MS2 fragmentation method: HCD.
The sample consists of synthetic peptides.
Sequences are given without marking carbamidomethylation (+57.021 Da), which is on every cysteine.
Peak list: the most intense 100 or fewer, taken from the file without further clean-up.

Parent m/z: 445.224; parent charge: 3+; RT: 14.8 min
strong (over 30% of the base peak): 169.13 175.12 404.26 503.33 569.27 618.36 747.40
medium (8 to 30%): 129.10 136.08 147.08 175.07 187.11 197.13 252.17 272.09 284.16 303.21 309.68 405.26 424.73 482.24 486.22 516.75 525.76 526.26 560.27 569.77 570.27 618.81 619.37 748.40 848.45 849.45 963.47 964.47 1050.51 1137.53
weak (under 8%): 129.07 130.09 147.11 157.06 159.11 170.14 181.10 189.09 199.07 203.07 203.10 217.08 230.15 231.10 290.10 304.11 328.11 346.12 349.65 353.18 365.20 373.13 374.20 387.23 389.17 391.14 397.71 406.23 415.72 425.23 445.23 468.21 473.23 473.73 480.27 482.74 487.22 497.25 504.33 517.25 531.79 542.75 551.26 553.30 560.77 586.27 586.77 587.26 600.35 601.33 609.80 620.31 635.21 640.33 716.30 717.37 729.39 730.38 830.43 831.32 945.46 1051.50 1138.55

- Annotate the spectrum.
  - 175.12: y1
- 303.21: y2
- 404.26: y3
- 503.33: y4
- 252.17: y4^2+
- 618.36: y5
- 309.68: y5^2+
- 747.40: y6
- 374.20: y6^2+
- 848.45: y7
- 424.73: y7^2+
- 963.47: y8
- 482.24: y8^2+
- 1050.51: y9
- 525.76: y9^2+
- 1137.53: y10
- 569.27: y10^2+
- 618.81: y11^2+
- 197.13: b2
- 284.16: b3
- 486.22: b5
- 587.26: b6
- 387.23: y3-17
- 600.35: y5-18
- 601.33: y5-17
- 729.39: y6-18
- 730.38: y6-17
- 365.20: y6-18^2+
- 830.43: y7-18
- 415.72: y7-18^2+
- 945.46: y8-18
- 473.23: y8-18^2+
- 516.75: y9-18^2+
- 560.27: y10-18^2+
- 609.80: y11-18^2+
- 353.18: b4-18
- 468.21: b5-18
- 169.13: a2
- 445.23: p^3+
- 147.08: SS-28 internal
- 157.06: SS-18 internal
- 159.11: VS-28 internal
- 175.07: SS internal
- 187.11: VS internal
- 189.09: DT-28 internal
- 199.07: DT-18 internal
- 203.07: SD internal
- 203.10: TE-28 internal
- 217.08: DT internal
- 230.15: TK internal
- 231.10: TE internal
- 272.09: SSD-18 internal
- 290.10: SSD internal
- 304.11: SDT internal
- 328.11: DTE-18 internal
- 346.12: DTE internal
- 389.17: VSSD internal
- 391.14: SSDT internal
- 170.14: a2 iso1
- 405.26: y3 iso1
- 425.23: y7^2+ iso1
- 473.73: y8-18^2+ iso1
- 482.74: y8^2+ iso1
- 504.33: y4 iso1
- 517.25: y9-18^2+ iso1
- 526.26: y9^2+ iso1
- 560.77: y10-18^2+ iso1
- 569.77: y10^2+ iso1
- 570.27: y10^2+ iso2
- 748.40: y6 iso1
- 849.45: y7 iso1
- 964.47: y8 iso1
- 1051.50: y9 iso1

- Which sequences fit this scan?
  PVSSDTEDVTKR (99%)

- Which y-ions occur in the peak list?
  y1, y2, y3, y4, y5, y6, y7, y8, y9, y10 and y11.

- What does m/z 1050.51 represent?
  m/z 1050.51 is identified as y9, representing the last 9 residues (SDTEDVTKR), charge 1+.

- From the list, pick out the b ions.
  b2, b3, b5 and b6.